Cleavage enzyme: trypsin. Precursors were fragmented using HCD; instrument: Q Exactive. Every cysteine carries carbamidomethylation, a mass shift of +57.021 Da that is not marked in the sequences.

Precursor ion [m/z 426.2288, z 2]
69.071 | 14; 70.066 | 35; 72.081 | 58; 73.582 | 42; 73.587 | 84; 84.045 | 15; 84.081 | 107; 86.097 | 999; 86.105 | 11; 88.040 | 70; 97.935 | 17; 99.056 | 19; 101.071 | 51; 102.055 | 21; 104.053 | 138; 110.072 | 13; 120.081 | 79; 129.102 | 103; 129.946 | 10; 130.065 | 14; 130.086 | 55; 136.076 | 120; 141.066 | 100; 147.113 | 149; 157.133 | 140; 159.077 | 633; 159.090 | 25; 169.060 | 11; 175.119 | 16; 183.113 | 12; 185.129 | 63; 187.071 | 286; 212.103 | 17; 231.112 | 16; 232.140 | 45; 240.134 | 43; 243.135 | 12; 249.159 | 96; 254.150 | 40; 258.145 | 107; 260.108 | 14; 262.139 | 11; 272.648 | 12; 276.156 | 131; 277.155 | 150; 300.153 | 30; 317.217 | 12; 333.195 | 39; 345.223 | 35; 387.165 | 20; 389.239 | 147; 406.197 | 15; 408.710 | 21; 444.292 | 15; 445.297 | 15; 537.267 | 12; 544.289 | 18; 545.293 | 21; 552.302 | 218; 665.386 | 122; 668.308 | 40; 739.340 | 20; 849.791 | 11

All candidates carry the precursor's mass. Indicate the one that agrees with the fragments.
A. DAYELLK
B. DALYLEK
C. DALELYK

B
Matching the b and y ions to the spectrum gives 4 for A, 8 for B and 6 for C.

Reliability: almost certain
Ions assigned: imm L/I = 86.097 | a2 = 159.077 | b2 = 187.071 | y4 = 552.302 | LY internal = 277.155 | y1 = 147.113 | y3 = 389.239 | AL-CO internal = 157.133 | y2 = 276.156 | y5 = 665.386 | imm Y = 136.076 | imm K-NH3 = 84.081 | y2-H2O = 258.145 | y1-H2O = 129.102 | LY-CO internal = 249.159 | a1 = 88.040 | AL internal = 185.129 | y1-NH3 = 130.086 | y5^2 = 333.195 | b3 = 300.153 | imm E = 102.055 | YLE internal = 406.197 | imm E-H2O = 84.045 | LE internal = 243.135 | b2-H2O = 169.060